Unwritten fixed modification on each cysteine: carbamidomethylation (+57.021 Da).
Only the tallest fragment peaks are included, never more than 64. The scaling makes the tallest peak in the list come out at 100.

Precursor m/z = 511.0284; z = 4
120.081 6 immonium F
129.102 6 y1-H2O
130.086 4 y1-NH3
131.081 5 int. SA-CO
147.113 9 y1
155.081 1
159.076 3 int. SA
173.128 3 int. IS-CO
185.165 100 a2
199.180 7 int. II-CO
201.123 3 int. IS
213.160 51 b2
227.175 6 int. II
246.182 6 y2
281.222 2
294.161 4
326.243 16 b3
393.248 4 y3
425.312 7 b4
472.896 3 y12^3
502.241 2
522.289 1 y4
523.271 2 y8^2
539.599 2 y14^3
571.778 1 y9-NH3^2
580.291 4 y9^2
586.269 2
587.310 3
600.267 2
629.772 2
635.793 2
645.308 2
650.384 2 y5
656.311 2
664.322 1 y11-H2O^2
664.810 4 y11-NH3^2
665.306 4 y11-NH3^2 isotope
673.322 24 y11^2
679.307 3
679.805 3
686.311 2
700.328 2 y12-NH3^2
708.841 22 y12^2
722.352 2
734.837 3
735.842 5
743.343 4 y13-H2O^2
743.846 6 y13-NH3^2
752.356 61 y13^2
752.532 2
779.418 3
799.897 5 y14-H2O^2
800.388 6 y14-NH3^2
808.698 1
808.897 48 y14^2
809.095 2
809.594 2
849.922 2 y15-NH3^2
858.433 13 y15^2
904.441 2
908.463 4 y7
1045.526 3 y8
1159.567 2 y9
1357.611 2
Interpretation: VIIVISAGENHEEKEFVK
Reliability: 99%
Modifications: none | Molecular formula: C92H149N23O29 | Theoretical neutral mass: 2040.0892 Da | Precursor error: -2.3 ppm | Bond coverage: 14 of 17 | Organism: Rattus norvegicus | Order taken from the database: V1-I2, G8-E9

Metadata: The sample derives from Rattus norvegicus. Sample conditions: material: decellularized polycaprolactone fiber reinforced biotube. The proteins were cleaved with trypsin. Fragment spectra were generated by HCD and measured on Orbitrap Fusion.